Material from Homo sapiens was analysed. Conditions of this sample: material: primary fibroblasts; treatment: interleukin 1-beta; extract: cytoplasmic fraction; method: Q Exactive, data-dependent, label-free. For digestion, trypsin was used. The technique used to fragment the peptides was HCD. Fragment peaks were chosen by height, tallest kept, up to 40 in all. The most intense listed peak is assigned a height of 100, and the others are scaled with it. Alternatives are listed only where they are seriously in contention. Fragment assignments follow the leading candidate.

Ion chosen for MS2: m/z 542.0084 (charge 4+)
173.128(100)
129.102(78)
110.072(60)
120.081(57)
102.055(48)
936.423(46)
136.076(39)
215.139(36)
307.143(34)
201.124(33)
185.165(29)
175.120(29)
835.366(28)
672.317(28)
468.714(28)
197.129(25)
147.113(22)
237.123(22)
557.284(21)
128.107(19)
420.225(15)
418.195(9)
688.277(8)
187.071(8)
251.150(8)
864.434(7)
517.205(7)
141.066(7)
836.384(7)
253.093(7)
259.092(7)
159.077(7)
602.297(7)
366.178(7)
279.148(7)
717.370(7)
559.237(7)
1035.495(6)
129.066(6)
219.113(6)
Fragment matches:
147.11  y1
307.14  y2
420.23  y3
557.28  y4
279.15  y4²⁺
672.32  y5
835.37  y6
418.20  y6²⁺
936.42  y7
468.71  y7²⁺
1035.50  y8
201.12  b2
129.10  y1-H2O
173.13  a2
159.08  int. GE-CO
187.07  int. GE
251.15  int. HL
253.09  int. DH
259.09  int. EE
366.18  int. DHL
517.21  int. TYDH
102.06  E immonium
110.07  H immonium
136.08  Y immonium
Candidate sequences:
  SLKEEDGEEIVTYDHLC(+57.02)K (confident, 99%)
Monoisotopic mass: 2163.9994 Da
Precursor error: +2.3 ppm
Intensity explained: 70%
Cleavages seen: 9 of 17
Protein match: Protein Churchill (CHURC1, Q8WUH1)
Position in protein: 45-62
Organism: Homo sapiens
Stretches of unproven order: S1-L2, K3-I10